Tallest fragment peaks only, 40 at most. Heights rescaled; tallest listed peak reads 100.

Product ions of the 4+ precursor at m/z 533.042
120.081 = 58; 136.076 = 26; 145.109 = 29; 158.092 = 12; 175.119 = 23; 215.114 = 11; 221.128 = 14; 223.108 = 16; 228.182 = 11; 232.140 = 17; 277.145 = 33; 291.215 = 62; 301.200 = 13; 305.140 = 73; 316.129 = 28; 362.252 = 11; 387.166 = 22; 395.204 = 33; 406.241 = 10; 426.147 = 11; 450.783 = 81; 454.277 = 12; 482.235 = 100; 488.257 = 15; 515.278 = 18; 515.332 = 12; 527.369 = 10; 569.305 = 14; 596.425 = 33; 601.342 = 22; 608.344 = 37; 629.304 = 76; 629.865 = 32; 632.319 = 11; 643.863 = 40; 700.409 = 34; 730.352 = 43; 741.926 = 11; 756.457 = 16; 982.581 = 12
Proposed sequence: (+144.10)-C(+57.02)PLLK(+144.10)PW(+31.99)ALTFSYGR, probability 85%
Molecular formula: C94[13C]6H153N23[15N]2O24S; Calculated mass: 2128.1383 Da; Explained intensity: 73%; Bond coverage: 11 of 14; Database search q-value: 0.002; Precursor neutral mass: 2128.139 Da
Annotated peaks: 175.119 = y1, 232.140 = y2, 395.204 = y3, 482.235 = y4, 629.304 = y5, 730.352 = y6, 305.140 = b1, 515.278 = b3, 450.783 = b5^2, 608.344 = b7^2, 643.863 = b8^2, 700.409 = b9^2, 158.092 = y1-NH3, 215.114 = y2-NH3, 741.926 = b10-H2O^2, 277.145 = a1, 316.129 = internal PW(+31.99), 387.166 = internal PW(+31.99)A, 596.425 = internal PLLK(+144.10), 120.081 = imm. F, 136.076 = imm. Y, 145.109 = tag ion

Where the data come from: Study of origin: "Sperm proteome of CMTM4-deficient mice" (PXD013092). Sample from Mus musculus. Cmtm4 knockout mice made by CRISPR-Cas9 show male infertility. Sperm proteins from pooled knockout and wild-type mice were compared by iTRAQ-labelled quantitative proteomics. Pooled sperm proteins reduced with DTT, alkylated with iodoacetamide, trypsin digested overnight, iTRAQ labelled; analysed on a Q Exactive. Experimental condition: material: sperm; itraq mix: Cmtm4 knockout and wild type. The peptides result from digestion with trypsin. Instrument = Q Exactive.